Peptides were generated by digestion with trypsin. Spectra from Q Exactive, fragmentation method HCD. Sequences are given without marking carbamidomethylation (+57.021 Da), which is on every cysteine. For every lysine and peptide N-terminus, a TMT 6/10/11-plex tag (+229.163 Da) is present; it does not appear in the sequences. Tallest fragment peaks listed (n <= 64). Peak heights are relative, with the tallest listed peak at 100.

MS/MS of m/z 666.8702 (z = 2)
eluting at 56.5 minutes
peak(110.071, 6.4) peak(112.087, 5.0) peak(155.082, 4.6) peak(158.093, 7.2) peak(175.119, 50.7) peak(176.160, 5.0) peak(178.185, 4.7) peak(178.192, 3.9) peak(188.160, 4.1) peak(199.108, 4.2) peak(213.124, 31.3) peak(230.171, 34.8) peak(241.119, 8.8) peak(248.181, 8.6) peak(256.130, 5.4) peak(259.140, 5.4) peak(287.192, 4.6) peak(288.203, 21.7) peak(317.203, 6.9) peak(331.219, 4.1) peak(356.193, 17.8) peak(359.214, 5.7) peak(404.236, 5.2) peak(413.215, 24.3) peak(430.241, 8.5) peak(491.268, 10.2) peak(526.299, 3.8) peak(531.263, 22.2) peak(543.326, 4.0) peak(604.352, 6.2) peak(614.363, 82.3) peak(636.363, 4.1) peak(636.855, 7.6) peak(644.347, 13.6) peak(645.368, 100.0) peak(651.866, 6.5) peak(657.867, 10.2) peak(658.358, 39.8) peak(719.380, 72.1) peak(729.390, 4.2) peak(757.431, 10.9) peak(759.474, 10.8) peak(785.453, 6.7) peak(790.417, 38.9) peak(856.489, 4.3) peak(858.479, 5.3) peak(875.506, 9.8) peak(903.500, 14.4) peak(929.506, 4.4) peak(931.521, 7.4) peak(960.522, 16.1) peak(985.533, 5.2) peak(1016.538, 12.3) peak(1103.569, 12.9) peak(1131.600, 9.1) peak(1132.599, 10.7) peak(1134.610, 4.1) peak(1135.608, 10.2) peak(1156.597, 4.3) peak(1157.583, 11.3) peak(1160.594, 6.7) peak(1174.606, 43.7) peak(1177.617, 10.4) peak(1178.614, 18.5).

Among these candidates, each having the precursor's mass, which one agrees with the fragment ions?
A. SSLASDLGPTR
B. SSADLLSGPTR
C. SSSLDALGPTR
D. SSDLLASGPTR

Pick C, SSSLDALGPTR. b and y ions matched to peaks: 11 for A, 10 for B, 15 for C and 9 for D.

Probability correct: 99%
Labelled peaks: 112.087 -> Imm-R-NH3, 155.082 -> int(GP), 158.093 -> y1-NH3, 175.119 -> y1, 199.108 -> int(PT), 230.171 -> whole tag, 256.130 -> int(GPT), 259.140 -> y2-NH3, 317.203 -> b1, 356.193 -> y3-NH3, 404.236 -> b2, 413.215 -> y4-NH3, 430.241 -> y4, 491.268 -> b3, 526.299 -> y5-NH3, 543.326 -> y5, 604.352 -> b4, 614.363 -> y6, 657.867 -> precursor-H2O++, 658.358 -> precursor-NH3++, 719.380 -> b5, 729.390 -> y7, 790.417 -> b6, 875.506 -> a7, 903.500 -> b7, 929.506 -> y9, 960.522 -> b8, 1016.538 -> y10